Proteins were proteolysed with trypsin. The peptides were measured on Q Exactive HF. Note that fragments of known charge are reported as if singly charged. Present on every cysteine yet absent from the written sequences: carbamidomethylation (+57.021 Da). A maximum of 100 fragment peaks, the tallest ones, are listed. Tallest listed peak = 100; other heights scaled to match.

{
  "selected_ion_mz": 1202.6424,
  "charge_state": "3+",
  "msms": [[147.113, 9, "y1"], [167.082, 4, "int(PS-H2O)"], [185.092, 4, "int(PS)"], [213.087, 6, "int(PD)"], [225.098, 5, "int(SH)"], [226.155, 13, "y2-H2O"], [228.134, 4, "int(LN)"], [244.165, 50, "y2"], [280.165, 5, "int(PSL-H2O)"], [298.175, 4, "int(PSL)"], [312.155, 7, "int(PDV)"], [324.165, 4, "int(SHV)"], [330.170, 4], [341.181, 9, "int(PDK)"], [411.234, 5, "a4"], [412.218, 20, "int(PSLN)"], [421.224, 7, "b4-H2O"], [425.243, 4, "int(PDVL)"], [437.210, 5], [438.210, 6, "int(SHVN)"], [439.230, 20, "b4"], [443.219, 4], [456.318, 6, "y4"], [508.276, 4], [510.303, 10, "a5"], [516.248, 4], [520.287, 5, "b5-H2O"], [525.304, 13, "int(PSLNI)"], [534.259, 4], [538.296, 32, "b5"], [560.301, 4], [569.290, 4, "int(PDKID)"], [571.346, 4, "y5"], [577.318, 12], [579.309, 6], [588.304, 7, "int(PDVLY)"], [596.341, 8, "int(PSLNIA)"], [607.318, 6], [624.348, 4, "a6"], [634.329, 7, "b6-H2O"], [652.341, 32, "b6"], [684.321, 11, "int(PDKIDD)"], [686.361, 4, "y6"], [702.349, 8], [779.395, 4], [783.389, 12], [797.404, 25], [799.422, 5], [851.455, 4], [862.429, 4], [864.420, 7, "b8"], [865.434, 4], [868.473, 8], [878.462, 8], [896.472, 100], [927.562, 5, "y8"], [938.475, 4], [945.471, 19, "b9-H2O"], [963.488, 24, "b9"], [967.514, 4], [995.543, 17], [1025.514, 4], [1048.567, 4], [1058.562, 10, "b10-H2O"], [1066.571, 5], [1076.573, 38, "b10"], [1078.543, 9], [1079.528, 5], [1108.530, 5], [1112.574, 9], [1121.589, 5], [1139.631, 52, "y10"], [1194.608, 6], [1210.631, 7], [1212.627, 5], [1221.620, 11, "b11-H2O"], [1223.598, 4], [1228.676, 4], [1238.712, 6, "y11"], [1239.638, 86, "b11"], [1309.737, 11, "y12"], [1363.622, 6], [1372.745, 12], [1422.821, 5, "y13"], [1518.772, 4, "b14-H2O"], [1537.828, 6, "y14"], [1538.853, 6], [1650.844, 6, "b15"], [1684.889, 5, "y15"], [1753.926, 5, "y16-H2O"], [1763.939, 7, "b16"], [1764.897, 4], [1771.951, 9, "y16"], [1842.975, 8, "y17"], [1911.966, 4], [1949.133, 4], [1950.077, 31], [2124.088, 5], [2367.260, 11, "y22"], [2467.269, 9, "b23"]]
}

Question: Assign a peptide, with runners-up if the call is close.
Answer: TLSHVNPDVLYPSLNIASFDLAVPDKIDDLVPK (prob. 99%)

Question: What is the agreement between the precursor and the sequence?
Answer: The theoretical value, m/z 1202.6416, yields a relative error of +0.7 ppm.